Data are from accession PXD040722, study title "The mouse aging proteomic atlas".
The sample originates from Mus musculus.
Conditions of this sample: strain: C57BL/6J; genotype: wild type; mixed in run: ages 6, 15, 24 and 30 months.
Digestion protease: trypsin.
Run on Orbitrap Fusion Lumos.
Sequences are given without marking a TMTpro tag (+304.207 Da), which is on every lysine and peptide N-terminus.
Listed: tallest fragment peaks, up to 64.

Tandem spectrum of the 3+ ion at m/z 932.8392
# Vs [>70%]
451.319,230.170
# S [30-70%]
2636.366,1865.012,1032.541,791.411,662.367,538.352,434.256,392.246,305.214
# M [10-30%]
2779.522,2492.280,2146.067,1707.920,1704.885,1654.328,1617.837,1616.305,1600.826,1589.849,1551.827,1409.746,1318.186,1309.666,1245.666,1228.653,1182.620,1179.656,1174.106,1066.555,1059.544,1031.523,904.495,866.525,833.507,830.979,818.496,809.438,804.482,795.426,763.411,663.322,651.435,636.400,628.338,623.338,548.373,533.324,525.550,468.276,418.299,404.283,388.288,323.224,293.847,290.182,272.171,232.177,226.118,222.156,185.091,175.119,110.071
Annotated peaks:
- 185.091: int. PS
- 226.118: int. PGA
- 305.214: intact tag
- 434.256: b1
- 451.319: y1
- 533.324: b2
- 538.352: y2
- 623.338: b8++
- 651.435: y3
- 662.367: b3
- 763.411: a4
- 791.411: b4
- 809.438: b12++
- 866.525: y5
- 904.495: b5
- 1032.541: b6
- 1059.544: y17-NH3++
- 1179.656: y8
- 1228.653: b8-NH3
- 1245.666: b8
- 1551.827: y12
- 1589.849: a12
- 1600.826: b12-NH3
- 1617.837: b12
- 1707.920: y13
- 2146.067: b17
Putative IDs:
1) EVEELQGRPGAFPSETNLSK (prob. 0.99)
Precursor error: +0.3 ppm
Bonds covered: 13 of 19
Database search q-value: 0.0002
Protein: E3 ubiquitin-protein ligase UBR3 (Ubr3, Q5U430)
Residues whose order the peaks leave open: P9-F12, P13-E15, T16-N17